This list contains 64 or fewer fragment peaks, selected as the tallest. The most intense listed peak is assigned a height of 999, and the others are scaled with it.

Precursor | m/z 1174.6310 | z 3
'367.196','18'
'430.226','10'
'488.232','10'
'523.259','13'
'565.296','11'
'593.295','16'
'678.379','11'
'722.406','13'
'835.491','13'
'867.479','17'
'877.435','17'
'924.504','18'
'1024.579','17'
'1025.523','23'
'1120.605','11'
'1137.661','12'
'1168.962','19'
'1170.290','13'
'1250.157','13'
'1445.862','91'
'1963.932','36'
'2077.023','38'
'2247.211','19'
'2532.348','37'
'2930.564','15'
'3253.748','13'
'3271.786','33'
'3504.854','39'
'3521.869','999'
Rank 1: YSTGLAGNLLGDLHYTTEGIPVLIVGHHILYGK, 0.90
Modified residues: none
Protein match: Chromosome transmission fidelity protein 8 homolog (Chtf8, P0CG15)
Location: 30-62
Neutral mass: 3520.871 Da
Peak annotations: y3 at 367.196 | a6 at 565.296 | b6 at 593.295 | y7 at 867.479 | b9 at 877.435 | y8 at 924.504 | precursor-NH3+++ at 1168.962 | b24++ at 1250.157 | y13 at 1445.862 | b19 at 1963.932 | b20 at 2077.023 | y20 at 2247.211 | y23 at 2532.348 | y31-H2O at 3253.748 | y31 at 3271.786 | precursor at 3521.869

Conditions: Organism(s): Mus musculus. Sample details: treatment: proximity-dependent biotinylation of Lima1 interactors; extract: anti-biotin antibody enrichment of biotinylated peptides. The protease here was trypsin. Measurements were performed with timsTOF Pro as the instrument. Note that fragments of known charge are reported as if singly charged.